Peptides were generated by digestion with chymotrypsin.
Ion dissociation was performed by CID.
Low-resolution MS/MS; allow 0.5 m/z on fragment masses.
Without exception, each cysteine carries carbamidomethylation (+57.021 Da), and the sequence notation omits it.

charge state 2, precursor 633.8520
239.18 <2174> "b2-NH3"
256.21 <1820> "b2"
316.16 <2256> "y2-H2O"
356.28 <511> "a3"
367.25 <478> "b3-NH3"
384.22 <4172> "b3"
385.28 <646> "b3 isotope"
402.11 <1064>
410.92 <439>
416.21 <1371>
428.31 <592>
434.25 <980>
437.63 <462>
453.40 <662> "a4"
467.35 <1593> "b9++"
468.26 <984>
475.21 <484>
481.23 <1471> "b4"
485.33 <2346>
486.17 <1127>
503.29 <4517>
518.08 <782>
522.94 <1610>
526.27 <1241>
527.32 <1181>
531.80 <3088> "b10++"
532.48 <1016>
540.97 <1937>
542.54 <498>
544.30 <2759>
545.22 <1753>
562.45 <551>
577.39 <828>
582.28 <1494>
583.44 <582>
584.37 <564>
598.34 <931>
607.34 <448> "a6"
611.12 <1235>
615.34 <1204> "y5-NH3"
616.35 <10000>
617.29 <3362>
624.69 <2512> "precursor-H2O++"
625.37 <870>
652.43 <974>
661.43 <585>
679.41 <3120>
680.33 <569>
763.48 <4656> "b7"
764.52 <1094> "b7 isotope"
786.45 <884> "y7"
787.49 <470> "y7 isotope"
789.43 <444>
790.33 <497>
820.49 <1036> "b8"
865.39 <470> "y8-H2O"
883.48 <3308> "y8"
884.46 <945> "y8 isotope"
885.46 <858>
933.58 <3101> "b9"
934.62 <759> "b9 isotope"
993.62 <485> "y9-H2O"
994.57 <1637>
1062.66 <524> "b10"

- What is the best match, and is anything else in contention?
  1. VRQPPGKGLEW, probability 0.99

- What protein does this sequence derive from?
  Immunoglobulin heavy variable 4-4 (IGHV4-4, A0A075B6R2), residues 57 to 67.

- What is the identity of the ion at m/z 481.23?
  You are looking at b4 at m/z 481.23, which corresponds to the first 4 residues (VRQP), charge 1+.